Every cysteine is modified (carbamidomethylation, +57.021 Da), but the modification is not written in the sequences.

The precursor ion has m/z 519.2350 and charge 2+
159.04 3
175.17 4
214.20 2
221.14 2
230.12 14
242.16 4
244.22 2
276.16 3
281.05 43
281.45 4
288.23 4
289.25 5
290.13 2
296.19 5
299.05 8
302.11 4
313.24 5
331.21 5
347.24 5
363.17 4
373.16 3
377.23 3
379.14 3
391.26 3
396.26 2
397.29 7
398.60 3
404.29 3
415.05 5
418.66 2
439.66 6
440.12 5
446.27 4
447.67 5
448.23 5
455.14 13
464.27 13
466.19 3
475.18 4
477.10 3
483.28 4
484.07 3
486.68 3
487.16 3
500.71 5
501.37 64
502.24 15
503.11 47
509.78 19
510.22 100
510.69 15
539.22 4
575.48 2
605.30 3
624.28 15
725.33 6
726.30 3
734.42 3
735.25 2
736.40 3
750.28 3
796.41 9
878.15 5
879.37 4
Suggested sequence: QLATCSSDR
Confidence: secure, 99%
Mods: only the fixed ones
Elemental formula: C39H68N14O17S
Monoisotopic mass: 1036.4608 Da
Intensity explained: 34%
Backbone bonds with an ion: 7 of 8
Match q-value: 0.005
From protein: Protein SEC13 homolog (AB1Y20_009814, A0AB34K352)
Location: 50-58
Taxon: Prymnesium parvum
Order taken from the database: S7-D8
Peak labels:
- 175.17: y1
- 377.23: y3
- 464.27: y4
- 624.28: y5
- 725.33: y6
- 796.41: y7
- 455.14: y8^2
- 242.16: b2
- 313.24: b3
- 296.19: b3-NH3
- 396.26: b4-H2O
- 397.29: b4-NH3
- 214.20: a2
- 510.22: p-H2O^2
- 726.30: y6 M+1

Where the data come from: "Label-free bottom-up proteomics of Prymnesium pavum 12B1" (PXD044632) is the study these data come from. The origin of the sample is Prymnesium parvum. Enzymatic digestion was performed using trypsin. Setup: Orbitrap Fusion, CID. The fragment scans are low resolution (about ±0.5 m/z).